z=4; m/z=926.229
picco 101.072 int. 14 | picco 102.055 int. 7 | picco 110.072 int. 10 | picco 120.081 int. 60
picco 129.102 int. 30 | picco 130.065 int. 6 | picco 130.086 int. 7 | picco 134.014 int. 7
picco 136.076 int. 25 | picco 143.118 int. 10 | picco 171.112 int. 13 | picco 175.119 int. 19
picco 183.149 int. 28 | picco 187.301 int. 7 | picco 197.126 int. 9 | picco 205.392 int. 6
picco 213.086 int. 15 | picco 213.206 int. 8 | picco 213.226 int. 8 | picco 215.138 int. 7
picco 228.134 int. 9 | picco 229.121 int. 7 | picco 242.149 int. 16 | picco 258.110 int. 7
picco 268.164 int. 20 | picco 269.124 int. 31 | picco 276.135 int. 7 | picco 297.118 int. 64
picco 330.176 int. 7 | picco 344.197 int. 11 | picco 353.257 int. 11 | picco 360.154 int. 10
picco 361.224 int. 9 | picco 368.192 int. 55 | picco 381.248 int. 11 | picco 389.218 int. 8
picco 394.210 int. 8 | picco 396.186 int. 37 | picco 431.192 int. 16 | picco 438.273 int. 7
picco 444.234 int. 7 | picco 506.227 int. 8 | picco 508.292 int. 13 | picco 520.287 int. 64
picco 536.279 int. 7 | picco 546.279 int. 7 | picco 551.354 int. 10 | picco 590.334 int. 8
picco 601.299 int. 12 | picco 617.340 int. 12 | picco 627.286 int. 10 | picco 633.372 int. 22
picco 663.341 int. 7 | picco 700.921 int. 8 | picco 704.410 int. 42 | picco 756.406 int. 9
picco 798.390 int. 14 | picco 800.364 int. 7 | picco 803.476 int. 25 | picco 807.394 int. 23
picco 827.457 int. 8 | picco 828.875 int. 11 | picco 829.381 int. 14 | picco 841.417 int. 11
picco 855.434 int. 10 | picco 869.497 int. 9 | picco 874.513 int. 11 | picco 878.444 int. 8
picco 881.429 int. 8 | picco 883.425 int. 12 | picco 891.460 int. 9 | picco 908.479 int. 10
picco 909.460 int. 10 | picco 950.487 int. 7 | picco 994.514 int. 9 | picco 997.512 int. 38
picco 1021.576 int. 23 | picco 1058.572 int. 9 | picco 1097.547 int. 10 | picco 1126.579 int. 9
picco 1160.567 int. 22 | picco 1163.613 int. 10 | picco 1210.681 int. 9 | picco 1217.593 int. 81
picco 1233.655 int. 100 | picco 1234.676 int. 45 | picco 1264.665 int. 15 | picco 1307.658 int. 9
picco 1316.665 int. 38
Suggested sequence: [-17.0265]-QGGAVPIGIGIGNADISEM[+15.9949]QTISFIPDFAVAIPTFR (fairly confident)
Modified residues: cyclisation to pyroglutamate on the N-terminus and oxidation on M19
Molecular formula: C168H261N41O51S
Intensity explained: 47%
From protein: Collagen alpha-3(VI) chain (Col6a3, E9PWQ3)
Measured neutral mass: 3700.887 Da
Order taken from the database: Q1-A4, P6-G8, I9-I25, P26-D27, P33-F35
Explained peaks:
y(11) 1233.655
b(4) 297.118
y(4) 520.287
imm F 120.081
a(5) 368.192
y(6) 704.410
b(5) 396.186
a(4) 269.124
y(7) 803.476
y(9) 1021.576
y(5) 633.372
AVP internal 268.164
y(1) 175.119
AVA internal 242.149
PDFA internal 431.192
imm Q 101.072
y(11) 2+ 617.340
PDFAVA internal 601.299
y(6)-NH3 2+ 344.197
y(8) 874.513
AVPI internal 381.248
PDF internal 360.154
PIGIGI internal 551.354
GAV internal 228.134
FAVA internal 389.218
imm E 102.055
PIGIG internal 438.273
b(8) 663.341

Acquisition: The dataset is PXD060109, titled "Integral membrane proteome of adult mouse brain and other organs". Derived from Mus musculus. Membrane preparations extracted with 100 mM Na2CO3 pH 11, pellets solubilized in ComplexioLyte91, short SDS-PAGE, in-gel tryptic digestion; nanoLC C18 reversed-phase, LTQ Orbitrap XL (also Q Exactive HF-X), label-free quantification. Sample conditions: genotype: wild type; material: bladder; extract: integral membrane fraction (carbonate-extracted); time: adult. Digestion: trypsin.